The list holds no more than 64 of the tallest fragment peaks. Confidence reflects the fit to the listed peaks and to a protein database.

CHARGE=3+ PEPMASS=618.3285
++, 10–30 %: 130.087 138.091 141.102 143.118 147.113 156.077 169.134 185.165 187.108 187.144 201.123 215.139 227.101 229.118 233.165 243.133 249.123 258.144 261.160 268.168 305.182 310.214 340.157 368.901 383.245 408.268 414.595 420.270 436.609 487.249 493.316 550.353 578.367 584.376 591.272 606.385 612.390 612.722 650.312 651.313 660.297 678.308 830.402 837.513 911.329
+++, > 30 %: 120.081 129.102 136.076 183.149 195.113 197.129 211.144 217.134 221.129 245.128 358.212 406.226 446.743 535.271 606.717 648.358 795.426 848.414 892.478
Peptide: KEFADSLGIPFLETSAK [confident, 99%]
Molecular formula: C85H133N19O27
Theoretical neutral mass: 1851.9618 Da
Error: +1.0 ppm
Matched intensity: 41%
Termini: one end was not made by the enzyme
Stretches of unproven order: K1-E2, F3-D5, L7-G8, S15-A16
Matched peaks:
120.081	F immonium
129.102	y1-H2O
130.087	y1-NH3
147.113	y1
201.123	y2-NH3
258.144	b2
305.182	y3
358.212	internal IPF
406.226	y4
446.743	y8++
535.271	y5
591.272	b5
648.358	y6
650.312	a6
660.297	b6-H2O
678.308	b6
795.426	y7
830.402	b8-H2O
848.414	b8
892.478	y8

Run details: Sample conditions: organism: Alternaria alternata; material: resting conidia. Enzymatic digestion was performed using trypsin. Tandem mass spectra were obtained on Q Exactive.